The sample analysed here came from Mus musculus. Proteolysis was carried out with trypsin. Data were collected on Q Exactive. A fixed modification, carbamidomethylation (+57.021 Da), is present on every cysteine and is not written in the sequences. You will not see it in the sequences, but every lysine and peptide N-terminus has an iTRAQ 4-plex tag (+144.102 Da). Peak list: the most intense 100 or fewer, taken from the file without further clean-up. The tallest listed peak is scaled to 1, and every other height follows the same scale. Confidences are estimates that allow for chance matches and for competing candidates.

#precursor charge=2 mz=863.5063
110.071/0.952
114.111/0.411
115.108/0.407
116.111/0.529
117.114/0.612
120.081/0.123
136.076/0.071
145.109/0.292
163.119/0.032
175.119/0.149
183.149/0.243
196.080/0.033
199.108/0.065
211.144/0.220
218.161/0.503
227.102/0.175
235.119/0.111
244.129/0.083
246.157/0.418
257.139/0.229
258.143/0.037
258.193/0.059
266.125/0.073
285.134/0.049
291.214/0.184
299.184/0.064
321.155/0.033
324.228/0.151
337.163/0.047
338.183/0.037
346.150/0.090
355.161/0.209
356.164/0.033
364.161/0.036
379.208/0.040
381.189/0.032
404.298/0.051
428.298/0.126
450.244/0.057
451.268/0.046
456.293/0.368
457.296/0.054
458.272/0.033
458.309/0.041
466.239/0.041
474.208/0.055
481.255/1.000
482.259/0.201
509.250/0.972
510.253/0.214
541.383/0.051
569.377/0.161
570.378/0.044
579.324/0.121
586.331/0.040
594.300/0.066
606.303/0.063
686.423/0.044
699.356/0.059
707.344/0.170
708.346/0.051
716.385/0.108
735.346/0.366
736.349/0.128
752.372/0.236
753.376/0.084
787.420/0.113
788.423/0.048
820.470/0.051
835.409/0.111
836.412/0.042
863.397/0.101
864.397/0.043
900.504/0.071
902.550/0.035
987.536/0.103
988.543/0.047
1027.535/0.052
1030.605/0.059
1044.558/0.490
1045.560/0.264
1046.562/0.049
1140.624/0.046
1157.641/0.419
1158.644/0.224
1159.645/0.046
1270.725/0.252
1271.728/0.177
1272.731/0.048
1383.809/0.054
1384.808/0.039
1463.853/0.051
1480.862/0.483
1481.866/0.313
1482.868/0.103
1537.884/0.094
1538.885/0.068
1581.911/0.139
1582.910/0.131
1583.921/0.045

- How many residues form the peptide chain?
  14 residues.

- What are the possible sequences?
  TPILLGSLAHQIYR, 99%

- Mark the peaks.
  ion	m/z
imm. H	110.07
reporter	114.11
reporter	115.11
reporter	116.11
reporter	117.11
imm. Y	136.08
intact tag	145.11
y1	175.12
int PI-CO	183.15
int PI	211.14
a1	218.16
b1	246.16
int LGS	258.14
int HQ	266.13
y2-NH3	321.16
int PIL	324.23
int AHQ	337.16
y2	338.18
int HQI	379.21
a3	428.30
int LAHQ	450.24
y3	451.27
b3	456.29
b3 isotope	457.30
a4	541.38
b4	569.38
b4 isotope	570.38
y4	579.32
y5-NH3	699.36
y5	716.39
y6	787.42
y6 isotope	788.42
y7	900.50
y8	987.54
y8 isotope	988.54
y9-NH3	1027.54
y9	1044.56
y9 isotope	1045.56
y9 2nd isotope	1046.56
y10-NH3	1140.62
y10	1157.64
y10 isotope	1158.64
y10 2nd isotope	1159.65
y11	1270.73
y11 isotope	1271.73
y11 2nd isotope	1272.73
y12	1383.81
y12 isotope	1384.81
y13	1480.86
y13 isotope	1481.87
y13 2nd isotope	1482.87

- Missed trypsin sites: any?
  It has none.

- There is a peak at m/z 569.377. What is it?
  At m/z 569.377 the ion is b4, which denotes the first 4 residues (TPIL), charge 1+.

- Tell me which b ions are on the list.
  b1, b3 and b4.

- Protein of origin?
  3-hydroxyisobutyrate dehydrogenase, mitochondrial (Hibadh, Q99L13), residues 297 to 310.